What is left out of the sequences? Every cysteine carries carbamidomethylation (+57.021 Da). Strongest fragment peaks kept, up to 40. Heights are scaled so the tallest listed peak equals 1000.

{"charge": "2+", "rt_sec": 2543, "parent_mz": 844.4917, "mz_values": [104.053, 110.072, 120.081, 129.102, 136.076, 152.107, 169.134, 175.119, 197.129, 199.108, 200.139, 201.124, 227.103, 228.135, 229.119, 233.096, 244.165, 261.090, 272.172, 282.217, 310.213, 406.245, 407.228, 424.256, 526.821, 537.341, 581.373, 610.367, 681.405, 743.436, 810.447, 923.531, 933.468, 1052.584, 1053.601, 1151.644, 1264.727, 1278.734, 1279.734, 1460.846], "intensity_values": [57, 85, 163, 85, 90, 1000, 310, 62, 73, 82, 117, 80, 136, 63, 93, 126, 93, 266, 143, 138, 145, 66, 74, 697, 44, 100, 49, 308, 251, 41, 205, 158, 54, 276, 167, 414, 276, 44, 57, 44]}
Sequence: NLK[Crotonyl]IVELEAPQLPR
Est. probability: 99%
Mods: crotonylation on K3
Calculated monoisotopic mass: 1686.9669 Da
Intensity explained: 55%
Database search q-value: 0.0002
Protein match: D-methionine-binding lipoprotein MetQ (metQ, Q8X8V9)
Species: Escherichia coli
Order not fixed by the main ion series: N1-L2, P10-L12
Marked peaks: [(175.119, "y1"), (272.172, "y2"), (610.367, "y5"), (681.405, "y6"), (810.447, "y7"), (923.531, "y8"), (1052.584, "y9"), (1151.644, "y10"), (1264.727, "y11"), (1460.846, "y12"), (228.135, "b2"), (424.256, "b3"), (537.341, "b4"), (406.245, "b3-H2O"), (407.228, "b3-NH3"), (200.139, "a2"), (201.124, "int. VE-CO"), (229.119, "int. VE"), (282.217, "int. LK[Crotonyl]-CO"), (310.213, "int. LK[Crotonyl]")]

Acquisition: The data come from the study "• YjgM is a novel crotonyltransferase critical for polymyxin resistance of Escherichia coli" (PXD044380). The sample derives from Escherichia coli. Recorded for this sample: material: whole-cell protein; genotype: wild type; extract: crotonyl-lysine peptide enrichment. The enzyme used for digestion was trypsin. Note that the data were acquired on Q Exactive with HCD fragmentation.